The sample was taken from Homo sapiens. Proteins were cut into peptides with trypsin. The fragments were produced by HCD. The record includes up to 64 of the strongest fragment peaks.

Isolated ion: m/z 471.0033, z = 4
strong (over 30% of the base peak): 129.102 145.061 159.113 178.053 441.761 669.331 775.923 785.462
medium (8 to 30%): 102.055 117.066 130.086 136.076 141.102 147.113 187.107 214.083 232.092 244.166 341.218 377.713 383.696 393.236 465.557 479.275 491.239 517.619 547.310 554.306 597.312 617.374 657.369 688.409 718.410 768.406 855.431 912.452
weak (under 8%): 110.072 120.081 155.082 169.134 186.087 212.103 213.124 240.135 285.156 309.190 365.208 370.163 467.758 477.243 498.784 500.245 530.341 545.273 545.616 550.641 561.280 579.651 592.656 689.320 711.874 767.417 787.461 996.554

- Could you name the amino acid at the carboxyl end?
  Lysine, symbol K.

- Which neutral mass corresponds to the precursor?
  1879.984 Da, which is the difference m/z − 1.00728 multiplied by 4.

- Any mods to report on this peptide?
  No modifications to list.

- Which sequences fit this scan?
  SGSVDSRVPGGPPASNLRK
Posterior probability: 99%

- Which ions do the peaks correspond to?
  117.066,a2
129.102,y1-H2O
130.086,y1-NH3
145.061,b2
147.113,y1
155.082,int. PG
159.113,int. SV-CO
187.107,int. SV
212.103,int. PGG
214.083,b3-H2O
232.092,b3
309.190,y5++
365.208,y11+++
393.236,y7++
441.761,y8++
477.243,int. PGGPPA
479.275,y14+++
491.239,b11-H2O++
498.784,y10++
500.245,b11++
517.619,y15+++
530.341,y4
547.310,y11++
550.641,y16+++
579.651,y17+++
617.374,y5
688.409,y6
689.320,b7
718.410,y14++
767.417,y15-NH3++
775.923,y15++
785.462,y7
996.554,y10

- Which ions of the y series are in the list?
  y1, y4, y5, y6, y7, y8, y10, y11, y14, y15, y16 and y17.

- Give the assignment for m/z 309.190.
  The annotation at m/z 309.190 is y5++, which stands for the last 5 residues (SNLRK), charge 2+.

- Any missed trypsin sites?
  2 left uncut: after R7 and R18.

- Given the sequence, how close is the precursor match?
  The m/z calculates to 471.0039, so the error is -1.2 ppm.